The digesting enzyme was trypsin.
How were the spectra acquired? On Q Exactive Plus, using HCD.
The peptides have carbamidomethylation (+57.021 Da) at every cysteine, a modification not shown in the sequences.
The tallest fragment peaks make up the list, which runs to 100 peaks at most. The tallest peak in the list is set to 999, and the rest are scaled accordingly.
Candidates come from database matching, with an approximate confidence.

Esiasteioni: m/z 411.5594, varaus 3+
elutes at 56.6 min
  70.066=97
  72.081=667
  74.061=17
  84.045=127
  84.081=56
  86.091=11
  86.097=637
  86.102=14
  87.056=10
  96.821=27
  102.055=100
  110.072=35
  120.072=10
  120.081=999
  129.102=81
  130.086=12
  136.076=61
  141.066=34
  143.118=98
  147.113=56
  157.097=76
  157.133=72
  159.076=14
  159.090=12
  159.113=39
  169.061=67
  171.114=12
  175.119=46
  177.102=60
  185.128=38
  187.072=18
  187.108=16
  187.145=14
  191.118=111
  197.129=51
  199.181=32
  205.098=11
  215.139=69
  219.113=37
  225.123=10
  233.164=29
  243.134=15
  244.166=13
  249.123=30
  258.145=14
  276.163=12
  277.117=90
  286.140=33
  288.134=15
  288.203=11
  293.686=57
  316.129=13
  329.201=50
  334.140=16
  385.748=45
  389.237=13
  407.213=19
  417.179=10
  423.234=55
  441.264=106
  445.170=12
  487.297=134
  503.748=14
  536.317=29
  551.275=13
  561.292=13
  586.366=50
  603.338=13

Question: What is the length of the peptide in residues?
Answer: Residue count: 11.

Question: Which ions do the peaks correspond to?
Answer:
ion	m/z
y1 +K	147.113
y1++	74.061
y2 +P	244.166
y4 +SR	487.297
y5 +V	586.366
y5++	293.686
y6++ +A	329.201
y7++ +L	385.748
b2 +EG	187.072
b3 +F	334.140
y1-H2O	129.102
y1-NH3	130.086
y8-H2O++	441.264
b2-H2O	169.061
b3-H2O	316.129
b4-H2O	445.170
a1	102.055
a2	159.076
internal-AV-CO	143.118
internal-LA-CO	157.133
internal-VS-CO	159.113
internal-AV	171.114
internal-GF-CO	177.102
internal-LA	185.128
internal-VS	187.108
internal-GF	205.098
internal-EL-CO	215.139
internal-EL-H2O	225.123
internal-EL	243.134
internal-FE-CO	249.123
internal-AVS	258.145
internal-FE	277.117
imm. P	70.066
imm. V	72.081
imm. E-H2O	84.045
imm. K-NH3	84.081
imm. L/I	86.097
imm. F	120.081

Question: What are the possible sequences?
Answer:
- EGFELAVSRPK [secure]

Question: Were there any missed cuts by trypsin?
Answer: None.

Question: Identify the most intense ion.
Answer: That's imm. F at m/z 120.081, in other words the immonium ion of phenylalanine.